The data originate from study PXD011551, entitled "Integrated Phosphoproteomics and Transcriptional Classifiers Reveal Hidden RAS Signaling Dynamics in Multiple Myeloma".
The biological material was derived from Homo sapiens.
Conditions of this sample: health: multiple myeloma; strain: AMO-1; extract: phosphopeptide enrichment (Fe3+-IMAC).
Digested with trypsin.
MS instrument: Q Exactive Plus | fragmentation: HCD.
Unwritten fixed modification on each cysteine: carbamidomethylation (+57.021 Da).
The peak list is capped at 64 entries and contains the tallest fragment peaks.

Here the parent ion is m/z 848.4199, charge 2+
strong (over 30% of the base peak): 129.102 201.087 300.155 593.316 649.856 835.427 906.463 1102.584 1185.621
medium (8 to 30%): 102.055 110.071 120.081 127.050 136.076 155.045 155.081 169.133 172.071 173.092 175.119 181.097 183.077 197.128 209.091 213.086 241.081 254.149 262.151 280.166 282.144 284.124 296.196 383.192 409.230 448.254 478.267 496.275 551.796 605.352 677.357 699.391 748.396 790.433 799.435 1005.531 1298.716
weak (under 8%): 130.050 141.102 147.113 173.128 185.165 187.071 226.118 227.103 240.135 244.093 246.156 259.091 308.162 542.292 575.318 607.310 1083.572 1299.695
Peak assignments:
  1102.584 y11+
  201.087 b2+
  906.463 y9+
  300.155 b3+
  835.427 y8+
  1185.621 y12-H3PO4+
  649.856 y13-H3PO4++
  593.316 y12-H3PO4++
  197.128 PV internal
  175.119 y1+
  102.055 a1+
  282.144 b3-H2O+
  169.133 PV-CO internal
  1005.531 y10+
  677.357 y6+
  748.396 y7+
  551.796 y11++
  799.435 prec-H3PO4++
  183.077 b2-H2O+
  173.092 a2+
  1298.716 y13-H3PO4+
  262.151 y2+
  496.275 b5-H3PO4+
  448.254 y4+
  699.391 y14-H3PO4++
Best hit: EAVIT[+79.9663]PVASATQSVSR [99%]
Modified residues: phosphorylation on T5
Molecular formula: C68H119N20O28P
Mass error: +0.7 ppm
Intensity explained: 63%
Backbone bonds with an ion: 11 of 15
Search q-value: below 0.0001
From protein: Retinoblastoma-like protein 1 (RBL1, P28749)
Neutral mass: 1694.825 Da
Residues whose order the peaks leave open: E1-A2, I4-T5, T11-Q12, S13-V14